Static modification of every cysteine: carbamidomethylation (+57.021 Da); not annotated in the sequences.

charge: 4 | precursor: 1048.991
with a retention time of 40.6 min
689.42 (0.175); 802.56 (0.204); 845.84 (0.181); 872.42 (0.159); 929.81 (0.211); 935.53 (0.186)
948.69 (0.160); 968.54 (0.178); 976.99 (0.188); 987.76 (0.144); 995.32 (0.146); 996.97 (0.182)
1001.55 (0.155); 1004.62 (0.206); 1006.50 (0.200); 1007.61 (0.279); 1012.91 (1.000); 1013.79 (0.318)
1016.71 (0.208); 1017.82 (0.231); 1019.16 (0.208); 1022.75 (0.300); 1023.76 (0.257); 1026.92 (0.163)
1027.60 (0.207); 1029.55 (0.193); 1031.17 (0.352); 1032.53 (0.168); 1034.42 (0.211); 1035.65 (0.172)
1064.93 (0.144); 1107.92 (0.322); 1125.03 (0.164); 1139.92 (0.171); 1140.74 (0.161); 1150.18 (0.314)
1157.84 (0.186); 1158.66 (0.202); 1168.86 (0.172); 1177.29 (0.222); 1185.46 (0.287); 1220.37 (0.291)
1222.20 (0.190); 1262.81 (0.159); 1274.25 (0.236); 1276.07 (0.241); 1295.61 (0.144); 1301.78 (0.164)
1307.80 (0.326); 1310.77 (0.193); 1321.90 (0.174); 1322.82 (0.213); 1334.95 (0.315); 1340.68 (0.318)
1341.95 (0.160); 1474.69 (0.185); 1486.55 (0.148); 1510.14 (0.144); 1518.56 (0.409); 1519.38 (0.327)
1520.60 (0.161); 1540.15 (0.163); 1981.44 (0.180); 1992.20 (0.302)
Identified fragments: no assignments
Rank 1: unknown

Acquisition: The biological material was derived from Homo sapiens. Conditions of this sample: clinical group: herniated disc. The digestion used trypsin. Spectra from LTQ Orbitrap Velos, fragmentation method CID. Low-resolution MS/MS; allow 0.5 m/z on fragment masses.